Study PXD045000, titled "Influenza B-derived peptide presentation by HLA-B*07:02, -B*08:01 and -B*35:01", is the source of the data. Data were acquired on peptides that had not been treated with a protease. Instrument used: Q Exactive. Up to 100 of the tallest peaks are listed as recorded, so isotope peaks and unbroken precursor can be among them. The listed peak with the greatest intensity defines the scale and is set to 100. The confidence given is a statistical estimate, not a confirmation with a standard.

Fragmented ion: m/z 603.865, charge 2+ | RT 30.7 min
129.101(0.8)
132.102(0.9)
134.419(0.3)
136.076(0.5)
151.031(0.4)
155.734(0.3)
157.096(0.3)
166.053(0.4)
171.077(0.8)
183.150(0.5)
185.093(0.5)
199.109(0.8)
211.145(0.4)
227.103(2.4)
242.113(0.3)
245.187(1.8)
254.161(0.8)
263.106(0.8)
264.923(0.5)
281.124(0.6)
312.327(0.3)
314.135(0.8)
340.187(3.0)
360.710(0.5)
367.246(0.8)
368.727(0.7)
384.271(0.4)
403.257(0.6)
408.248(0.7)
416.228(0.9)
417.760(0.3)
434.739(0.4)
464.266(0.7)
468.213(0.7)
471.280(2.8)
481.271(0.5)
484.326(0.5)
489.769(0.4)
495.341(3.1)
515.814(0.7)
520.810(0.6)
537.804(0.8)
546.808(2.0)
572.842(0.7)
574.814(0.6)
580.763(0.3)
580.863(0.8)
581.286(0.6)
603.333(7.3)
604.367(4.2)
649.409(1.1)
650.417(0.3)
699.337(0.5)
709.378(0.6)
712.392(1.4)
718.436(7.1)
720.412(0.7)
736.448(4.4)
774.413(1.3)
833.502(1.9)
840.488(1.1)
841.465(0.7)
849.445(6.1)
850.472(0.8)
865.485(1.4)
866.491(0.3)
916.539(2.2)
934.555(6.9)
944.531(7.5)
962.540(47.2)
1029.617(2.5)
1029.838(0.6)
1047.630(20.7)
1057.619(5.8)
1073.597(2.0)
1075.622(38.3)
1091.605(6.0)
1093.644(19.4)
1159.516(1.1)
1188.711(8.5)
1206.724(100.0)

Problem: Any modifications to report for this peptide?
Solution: None to report.

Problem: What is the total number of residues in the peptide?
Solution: The peptide is 11 residues long.

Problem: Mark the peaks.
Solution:
y1 +L	132.10
y2 +L	245.19
y4 +PE	471.28
y7 +PGS	712.39
y8 +K	840.49
y10 +PR	1093.64
b2 +IP	211.15
b3 +R	367.25
b4 +K	495.34
b6 +PG	649.41
b7 +S	736.45
b7++	368.73
b8 +P	833.50
b9 +E	962.54
b10 +L	1075.62
b7-H2O	718.44
b8-H2O++	408.25
b9-H2O	944.53
b10-H2O	1057.62
a2	183.15
a9	934.56
a10	1047.63
parent	1206.72
internal SP-CO	157.10
internal SP	185.09
internal PE-CO	199.11
internal PE	227.10
internal PGS	242.11
internal PR	254.16
internal SPE	314.14
internal PEL	340.19
internal PGSPE	468.21
b6 iso1	650.42

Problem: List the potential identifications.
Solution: IPRKPGSPELL, probability 99%

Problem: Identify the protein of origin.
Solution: Intermembrane lipid transfer protein VPS13D (VPS13D, Q5THJ4), residues 1388 to 1398.

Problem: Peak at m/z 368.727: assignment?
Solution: Peak m/z 368.727 -> b7++: the first 7 residues (IPRKPGS), charge 2+.

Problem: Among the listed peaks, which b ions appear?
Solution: b2, b3, b4, b6, b7, b8, b9 and b10.

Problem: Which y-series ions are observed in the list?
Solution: y1, y2, y4, y7, y8 and y10.